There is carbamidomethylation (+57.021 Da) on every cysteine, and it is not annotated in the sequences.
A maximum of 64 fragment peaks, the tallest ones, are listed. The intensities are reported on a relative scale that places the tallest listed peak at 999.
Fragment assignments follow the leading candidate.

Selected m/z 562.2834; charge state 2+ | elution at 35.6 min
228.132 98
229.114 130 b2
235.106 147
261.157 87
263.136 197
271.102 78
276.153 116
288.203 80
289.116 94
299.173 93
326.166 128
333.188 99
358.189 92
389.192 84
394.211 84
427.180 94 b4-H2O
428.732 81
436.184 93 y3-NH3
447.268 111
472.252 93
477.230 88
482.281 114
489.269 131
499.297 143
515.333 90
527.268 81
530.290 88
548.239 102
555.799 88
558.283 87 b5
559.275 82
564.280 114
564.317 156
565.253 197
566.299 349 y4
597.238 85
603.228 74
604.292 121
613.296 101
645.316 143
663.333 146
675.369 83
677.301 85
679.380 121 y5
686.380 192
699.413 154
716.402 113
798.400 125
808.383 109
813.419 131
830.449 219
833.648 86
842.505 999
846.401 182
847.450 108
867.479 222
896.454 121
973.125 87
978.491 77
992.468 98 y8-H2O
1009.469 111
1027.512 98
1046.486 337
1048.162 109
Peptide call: LDSEIIYDR
Confidence in the match: good
PTMs: none
Theoretical neutral mass: 1122.5557 Da
Mass error: -3.1 ppm
Explained intensity: 11%
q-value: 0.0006
Neutral mass: 1122.552 Da
Order not shown by the fragments: L1-D2, S3-E4, I6-R9

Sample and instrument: Sampled organism(s): Arabidopsis thaliana. The sample: extract: IgG bead affinity purification, in-gel tryptic digest. Proteolysis: trypsin. Which instrument? maXis.